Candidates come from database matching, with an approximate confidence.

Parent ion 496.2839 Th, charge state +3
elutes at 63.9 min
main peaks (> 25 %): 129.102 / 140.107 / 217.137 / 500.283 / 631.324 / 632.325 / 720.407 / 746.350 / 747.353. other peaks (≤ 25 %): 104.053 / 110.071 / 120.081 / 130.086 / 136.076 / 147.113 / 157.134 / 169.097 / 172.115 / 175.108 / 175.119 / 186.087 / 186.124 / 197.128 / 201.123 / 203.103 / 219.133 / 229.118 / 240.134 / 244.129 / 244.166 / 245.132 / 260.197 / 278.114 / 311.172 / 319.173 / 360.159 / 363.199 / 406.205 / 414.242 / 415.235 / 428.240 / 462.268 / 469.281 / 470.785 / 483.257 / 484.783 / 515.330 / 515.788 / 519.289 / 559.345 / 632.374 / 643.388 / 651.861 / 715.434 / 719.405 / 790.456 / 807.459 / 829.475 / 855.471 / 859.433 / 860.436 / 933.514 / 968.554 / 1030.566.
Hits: {"K[Propionyl]SGKPGPFLLSGSR": 0.80, "[Propionyl]-KSGKPGPFLLSGSR": 0.05}
The peaks do not settle the modification site.
Observed mass: 1485.830 Da
Fragment annotation for the first candidate: 406.205 is y4 | 519.289 is y5 | 175.119 is y1 | 1030.566 is y10 | 120.081 is imm(F) | 632.374 is y6 | 515.788 is y10++ | 428.240 is b8++ | 651.861 is y13++ | 855.471 is b8 | 933.514 is y9 | 244.166 is a2 | 319.173 is y3 | 484.783 is b9++ | 157.134 is a1 | 311.172 is b3-H2O | 968.554 is b9

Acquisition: The study's record names Escherichia coli and Homo sapiens. Experimental condition: strain: A549; material: cells; treatment: no fixation; dose: 1 mM labeling reagent; time: 30 min labeling; medium: Ham's F-12K with 10% FBS. Proteolysis was carried out with trypsin. Recorded with HCD fragmentation (instrument: Orbitrap Eclipse).